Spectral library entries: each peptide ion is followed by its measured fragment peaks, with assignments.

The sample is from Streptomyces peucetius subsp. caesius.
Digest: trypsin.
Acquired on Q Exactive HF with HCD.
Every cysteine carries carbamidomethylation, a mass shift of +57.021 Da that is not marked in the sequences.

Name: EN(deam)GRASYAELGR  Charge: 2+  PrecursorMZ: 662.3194
(102.055; 3) "a1"
(107.862; 2)
(110.072; 3)
(112.087; 7) "Imm-R-NH3"
(115.087; 4)
(116.071; 2)
(120.081; 3)
(129.102; 9)
(130.086; 3)
(136.076; 5) "Imm-Y"
(141.102; 3)
(147.112; 6)
(157.108; 2) "y1-H2O"
(158.092; 12) "y1-NH3"
(159.076; 5) "AS internal"
(167.093; 4)
(172.108; 3)
(175.119; 25) "y1"
(197.104; 3)
(215.114; 6) "y2-NH3"
(225.192; 5)
(225.216; 4)
(232.141; 4) "y2"
(245.078; 10) "b2"
(260.197; 12)
(274.103; 6) "a3"
(283.143; 3)
(301.518; 3)
(328.198; 5) "y3-NH3"
(345.226; 16) "y3"
(358.159; 3)
(371.228; 4)
(375.150; 3)
(385.134; 4)
(403.146; 21)
(474.266; 3) "y4"
(481.251; 2)
(488.236; 5)
(540.284; 100) "y10 2+"
(545.303; 6) "y5"
(574.792; 6)
(588.790; 3) "y11-H2O 2+"
(589.288; 6) "y11-NH3 2+"
(597.801; 16) "y11 2+"
(618.352; 4)
(632.812; 3)
(644.312; 4)
(645.297; 4)
(653.315; 21) "precursor-H2O 2+"
(653.812; 27) "precursor-NH3 2+"
(654.828; 6)
(668.370; 4)
(668.616; 3)
(708.355; 8)
(735.339; 6)
(795.401; 12) "y7"
(850.371; 4) "b8"
(866.437; 10) "y8"
(951.415; 3) "a9"
(975.503; 3)
(979.417; 12) "b9"
(1062.516; 4)
(1149.523; 4) "b11"
(1167.531; 3)
Estimated confidence: 0.99